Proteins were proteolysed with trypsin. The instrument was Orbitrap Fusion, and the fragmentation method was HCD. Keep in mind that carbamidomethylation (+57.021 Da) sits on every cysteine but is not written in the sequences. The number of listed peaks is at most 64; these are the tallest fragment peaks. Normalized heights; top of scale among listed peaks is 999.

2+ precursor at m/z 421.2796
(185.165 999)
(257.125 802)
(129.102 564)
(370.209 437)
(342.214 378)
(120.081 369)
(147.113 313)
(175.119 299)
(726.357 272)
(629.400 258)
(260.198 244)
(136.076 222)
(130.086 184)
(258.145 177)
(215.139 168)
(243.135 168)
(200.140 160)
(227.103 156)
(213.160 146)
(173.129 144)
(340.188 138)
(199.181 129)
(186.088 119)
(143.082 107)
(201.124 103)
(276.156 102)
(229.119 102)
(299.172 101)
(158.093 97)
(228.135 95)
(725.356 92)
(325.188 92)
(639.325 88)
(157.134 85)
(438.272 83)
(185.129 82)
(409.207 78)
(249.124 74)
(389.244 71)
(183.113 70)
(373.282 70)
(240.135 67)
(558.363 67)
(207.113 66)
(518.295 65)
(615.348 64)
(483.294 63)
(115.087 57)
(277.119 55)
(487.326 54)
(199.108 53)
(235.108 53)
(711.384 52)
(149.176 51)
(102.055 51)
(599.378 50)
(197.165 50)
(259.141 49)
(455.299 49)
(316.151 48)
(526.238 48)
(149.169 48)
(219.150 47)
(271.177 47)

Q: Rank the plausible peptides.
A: VIAANIIK (secure, 99%)

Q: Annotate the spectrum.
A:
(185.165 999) a2
(257.125 802) AAN internal
(129.102 564) y1-H2O
(370.209 437) IAAN internal
(342.214 378) none
(120.081 369) none
(147.113 313) y1
(175.119 299) none
(726.357 272) none
(629.400 258) y6
(260.198 244) y2
(136.076 222) none
(130.086 184) y1-NH3
(258.145 177) none
(215.139 168) none
(243.135 168) none
(200.140 160) none
(227.103 156) none
(213.160 146) b2
(173.129 144) none
(340.188 138) none
(199.181 129) none
(186.088 119) none
(143.082 107) none
(201.124 103) none
(276.156 102) none
(229.119 102) none
(299.172 101) ANI internal
(158.093 97) none
(228.135 95) none
(725.356 92) none
(325.188 92) none
(639.325 88) none
(157.134 85) none
(438.272 83) none
(185.129 82) none
(409.207 78) none
(249.124 74) none
(389.244 71) none
(183.113 70) none
(373.282 70) y3
(240.135 67) none
(558.363 67) y5
(207.113 66) none
(518.295 65) none
(615.348 64) none
(483.294 63) none
(115.087 57) none
(277.119 55) none
(487.326 54) y4
(199.108 53) none
(235.108 53) none
(711.384 52) none
(149.176 51) none
(102.055 51) none
(599.378 50) none
(197.165 50) none
(259.141 49) none
(455.299 49) none
(316.151 48) none
(526.238 48) none
(149.169 48) none
(219.150 47) none
(271.177 47) none

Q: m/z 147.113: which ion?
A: Ion: y1. m/z: 147.113. Corresponds to the last residue (K), charge 1+.

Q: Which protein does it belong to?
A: Acyl-CoA dehydrogenase, C-terminal domain protein (bcd2, D5RDU9), residues 374 to 381.

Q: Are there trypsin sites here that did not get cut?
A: The peptide contains none.

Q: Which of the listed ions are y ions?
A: y1, y2, y3, y4, y5 and y6.